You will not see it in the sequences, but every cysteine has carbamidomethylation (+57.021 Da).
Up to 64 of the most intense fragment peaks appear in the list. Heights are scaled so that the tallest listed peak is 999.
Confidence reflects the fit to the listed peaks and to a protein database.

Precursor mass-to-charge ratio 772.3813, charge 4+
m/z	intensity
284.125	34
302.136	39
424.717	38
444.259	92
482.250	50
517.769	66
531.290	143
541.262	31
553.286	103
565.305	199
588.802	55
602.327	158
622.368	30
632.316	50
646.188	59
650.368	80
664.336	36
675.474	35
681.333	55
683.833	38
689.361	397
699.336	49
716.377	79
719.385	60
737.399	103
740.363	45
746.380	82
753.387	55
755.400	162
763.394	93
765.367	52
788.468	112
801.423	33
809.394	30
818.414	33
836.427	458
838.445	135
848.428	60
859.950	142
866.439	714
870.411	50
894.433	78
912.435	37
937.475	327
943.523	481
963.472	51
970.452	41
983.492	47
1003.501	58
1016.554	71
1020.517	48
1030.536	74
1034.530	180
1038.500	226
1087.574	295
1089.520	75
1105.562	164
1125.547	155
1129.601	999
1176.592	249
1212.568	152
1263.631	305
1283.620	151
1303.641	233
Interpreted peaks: 424.717 b8-H2O++, 444.259 y4, 482.250 b9++, 517.769 b10++, 531.290 y5, 541.262 int. PSVGAE, 553.286 b11++, 588.802 b12++, 602.327 y6, 622.368 a6, 632.316 b13++, 650.368 b6, 689.361 y7, 719.385 b7-H2O, 737.399 b7, 818.414 y8-H2O, 836.427 y8, 838.445 a8, 848.428 b8-H2O, 866.439 b8, 912.435 y19++, 937.475 y9, 963.472 b9, 1020.517 y10-H2O, 1034.530 b10, 1087.574 b11-H2O, 1105.562 b11, 1125.547 y11, 1176.592 b12, 1212.568 y12, 1263.631 b13, 1283.620 y13
Sequence: ERPAPVSEPAAASPSVGAEASSTTFSASPATR
Estimated confidence: secure, 99%
Modifications: none; Precursor error: +0.3 ppm; Intensity explained: 56%; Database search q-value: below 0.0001; From protein: Dihydrolipoamide acetyltransferase component of pyruvate dehydrogenase complex (TGVEG_319920, V4Z729)

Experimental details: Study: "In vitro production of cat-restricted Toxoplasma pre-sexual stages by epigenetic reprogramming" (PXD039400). The study covers Homo sapiens and Toxoplasma gondii RH. Sample conditions: strain: RH AP2XII-1 mAID / AP2XI-2 mAID; material: infected human foreskin fibroblast cells; genotype: AP2XII-1 and AP2XI-2 conditional double knockdown (auxin-inducible degron); treatment: indole-3-acetic acid (AP2 depletion); time: 48 h; medium: DMEM with 10% fetal bovine serum. Digestion protease: trypsin. Spectrometer: Q Exactive HF.